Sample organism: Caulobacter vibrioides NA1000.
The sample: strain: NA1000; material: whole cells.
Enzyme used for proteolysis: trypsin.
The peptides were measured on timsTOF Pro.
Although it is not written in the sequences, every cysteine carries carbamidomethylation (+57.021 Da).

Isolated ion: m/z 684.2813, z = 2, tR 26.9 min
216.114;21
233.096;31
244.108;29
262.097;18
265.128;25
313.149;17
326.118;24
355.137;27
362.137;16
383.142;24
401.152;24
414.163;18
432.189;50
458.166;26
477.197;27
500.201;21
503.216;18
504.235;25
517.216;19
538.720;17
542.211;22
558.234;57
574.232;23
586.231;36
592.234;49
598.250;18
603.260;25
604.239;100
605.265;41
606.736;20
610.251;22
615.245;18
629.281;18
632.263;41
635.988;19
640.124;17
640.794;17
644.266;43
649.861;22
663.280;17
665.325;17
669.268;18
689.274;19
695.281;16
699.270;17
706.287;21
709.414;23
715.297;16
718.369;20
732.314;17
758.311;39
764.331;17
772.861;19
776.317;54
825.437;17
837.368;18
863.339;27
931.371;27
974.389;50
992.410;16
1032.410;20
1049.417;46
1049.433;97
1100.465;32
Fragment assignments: a(2) 233.096, b(3) 362.137, b(4)-H2O 401.152, b(5)-H2O 458.166, y(6)-H2O 574.232, b(6)-H2O 586.231, y(6) 592.234, b(6) 604.239, y(7) 663.280, b(8)-H2O 758.311, y(8) 764.331, b(8) 776.317, b(10)-H2O 974.389, b(10) 992.410, b(11)-NH3 1032.410, b(11) 1049.417
Peptide candidates:
  EMTGGQTASEGWGG (90%)
Modified residues: none
Molecular formula: C55H82N16O23S
Monoisotopic mass: 1366.5459 Da
Intensity explained: 32%
Protein match: Uncharacterized protein (CCNA_02676, A0A0H3CAD5)